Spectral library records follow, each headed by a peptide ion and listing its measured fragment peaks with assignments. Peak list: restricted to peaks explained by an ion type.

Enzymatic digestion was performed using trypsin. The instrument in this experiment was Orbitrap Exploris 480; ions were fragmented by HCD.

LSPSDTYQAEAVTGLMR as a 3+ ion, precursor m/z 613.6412
(101.072,17) Imm-Q
(102.056,36) Imm-E
(104.054,30) Imm-M
(136.077,61) Imm-Y
(173.130,36) a(2)
(175.121,27) y(1)
(306.161,31) y(2)
(476.267,46) y(4)
(577.317,100) y(5)
(676.385,44) y(6)
(747.419,60) y(7)
(876.460,30) y(8)
(947.516,26) y(9)
Assignment confidence: 99%

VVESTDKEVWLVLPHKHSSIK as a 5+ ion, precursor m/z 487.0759
(129.103,31) y(1)-H2O
(147.113,15) y(1)
(159.092,64) Imm-W
(171.150,56) a(2)
(199.146,18) b(2)
(418.742,29) y(7)++
(458.264,14) y(8)-H2O++
(467.270,100) y(8)++
(523.814,33) y(9)++
(571.323,16) y(5)
(573.350,23) y(10)++
(629.890,22) y(11)++
(699.423,19) y(6)
(702.059,11) y(18)+++
(722.929,11) y(12)++
(836.473,11) y(7)
(888.429,12) b(8)
(933.527,29) y(8)
(987.514,16) b(9)
Assignment confidence: 99%

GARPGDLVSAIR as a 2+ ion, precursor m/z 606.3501
(101.072,11) a(2)
(112.088,8) Imm-R-NH3
(129.067,13) b(2)
(158.093,5) y(1)-NH3
(175.120,50) y(1)
(257.173,7) a(3)
(268.142,10) b(3)-NH3
(271.178,10) y(2)-NH3
(285.169,47) b(3)
(418.226,5) b(9)-H2O++
(427.231,5) b(9)++
(429.248,5) y(4)-NH3
(446.277,6) y(4)
(464.271,24) y(9)++
(533.806,20) y(10)-NH3++
(545.342,6) y(5)
(554.271,66) b(6)
(597.345,22) prec-H2O++
(658.429,71) y(6)
(667.356,8) b(7)
(766.427,13) b(8)
(830.478,8) y(8)
(835.452,5) b(9)-H2O
(924.496,29) b(10)
(927.531,100) y(9)
(1037.581,27) b(11)
Assignment confidence: 99%